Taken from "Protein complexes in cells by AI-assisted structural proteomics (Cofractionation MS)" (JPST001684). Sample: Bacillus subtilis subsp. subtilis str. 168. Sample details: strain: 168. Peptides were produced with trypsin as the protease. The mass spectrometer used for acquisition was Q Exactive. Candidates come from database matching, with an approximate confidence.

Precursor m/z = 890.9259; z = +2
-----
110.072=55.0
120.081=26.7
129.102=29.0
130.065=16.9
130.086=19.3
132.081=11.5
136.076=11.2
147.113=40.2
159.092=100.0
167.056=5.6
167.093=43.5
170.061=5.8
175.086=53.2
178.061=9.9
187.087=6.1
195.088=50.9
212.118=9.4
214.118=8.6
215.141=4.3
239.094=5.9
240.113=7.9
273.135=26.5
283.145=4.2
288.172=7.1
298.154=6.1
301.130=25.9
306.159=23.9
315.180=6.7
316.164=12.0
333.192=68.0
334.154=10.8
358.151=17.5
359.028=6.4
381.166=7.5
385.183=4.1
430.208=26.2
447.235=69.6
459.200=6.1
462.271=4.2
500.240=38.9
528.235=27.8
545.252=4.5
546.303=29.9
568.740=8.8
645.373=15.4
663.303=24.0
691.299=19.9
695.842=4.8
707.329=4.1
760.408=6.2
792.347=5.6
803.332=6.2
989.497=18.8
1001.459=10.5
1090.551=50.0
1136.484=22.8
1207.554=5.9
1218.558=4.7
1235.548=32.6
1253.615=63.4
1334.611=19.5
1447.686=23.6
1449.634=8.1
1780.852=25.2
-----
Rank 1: FWGHYTTQDVVNWK, 0.99
PTMs: none
Formula: C85H113N21O22
Precursor error: +0.2 ppm
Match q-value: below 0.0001
Protein's organism: Bacillus subtilis
Neutral mass: 1779.837 Da
Residues the ladder does not order: F1-W2, T7-D9
Peak identities: 147.113 [y1], 333.192 [y2], 447.235 [y3], 546.303 [y4], 645.373 [y5], 989.497 [y8], 1090.551 [y9], 1253.615 [y10], 695.842 [y11^2+], 1447.686 [y12], 334.154 [b2], 528.235 [b4], 691.299 [b5], 792.347 [b6], 1136.484 [b9], 568.740 [b9^2+], 1235.548 [b10], 1334.611 [b11], 129.102 [y1-H2O], 130.086 [y1-NH3], 315.180 [y2-H2O], 316.164 [y2-NH3], 430.208 [y3-NH3], 306.159 [a2], 500.240 [a4], 663.303 [a5], 1207.554 [a10], 1780.852 [parent], 167.093 [int GH-CO], 195.088 [int GH], 214.118 [int VN], 273.135 [int HY-CO], 301.130 [int HY], 358.151 [int GHY], 381.166 [int WGH], 459.200 [int GHYT], 110.072 [imm H], 120.081 [imm F], 136.076 [imm Y], 159.092 [imm W]